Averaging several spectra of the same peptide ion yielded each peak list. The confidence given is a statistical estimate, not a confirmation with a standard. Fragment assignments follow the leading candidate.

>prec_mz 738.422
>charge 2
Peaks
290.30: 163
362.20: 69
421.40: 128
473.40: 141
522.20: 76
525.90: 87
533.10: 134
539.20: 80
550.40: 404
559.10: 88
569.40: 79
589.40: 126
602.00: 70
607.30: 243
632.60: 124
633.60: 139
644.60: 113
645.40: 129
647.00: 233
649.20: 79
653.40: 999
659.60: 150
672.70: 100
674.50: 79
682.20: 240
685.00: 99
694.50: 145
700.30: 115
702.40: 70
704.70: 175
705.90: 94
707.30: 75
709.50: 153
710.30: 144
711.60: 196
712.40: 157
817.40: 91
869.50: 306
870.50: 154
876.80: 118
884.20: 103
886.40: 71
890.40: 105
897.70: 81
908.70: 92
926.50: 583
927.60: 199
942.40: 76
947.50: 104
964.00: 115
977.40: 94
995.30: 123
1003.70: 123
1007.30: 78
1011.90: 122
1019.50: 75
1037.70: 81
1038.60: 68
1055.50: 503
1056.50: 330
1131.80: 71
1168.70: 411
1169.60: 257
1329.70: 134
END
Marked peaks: y4 (473.40) | y7 (869.50) | y8 (926.50) | y9 (1055.50) | y10 (1168.70) | y11 2+ (653.40) | b5 (550.40) | b6 (607.30) | b8 (890.40) | b12 (1329.70) | y5-NH3 (569.40) | a5 (522.20) | y7 iso1 (870.50) | y8 iso1 (927.60) | y9 iso1 (1056.50) | y10 iso1 (1169.60)
Suggested sequence: GLHLEGPWLNLVK
Match confidence: 99%
Mods: none
Formula: C70H110N18O17
Source protein: N-acetylglucosamine-6-phosphate deacetylase (nagA, P0AF18)
Protein's organism: Escherichia coli
Order taken from the database: G1-L2, P7-W8, N10-V12

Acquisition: The analysed material came from Escherichia coli. Fragmentation: CID. Low-resolution MS/MS; allow 0.5 m/z on fragment masses.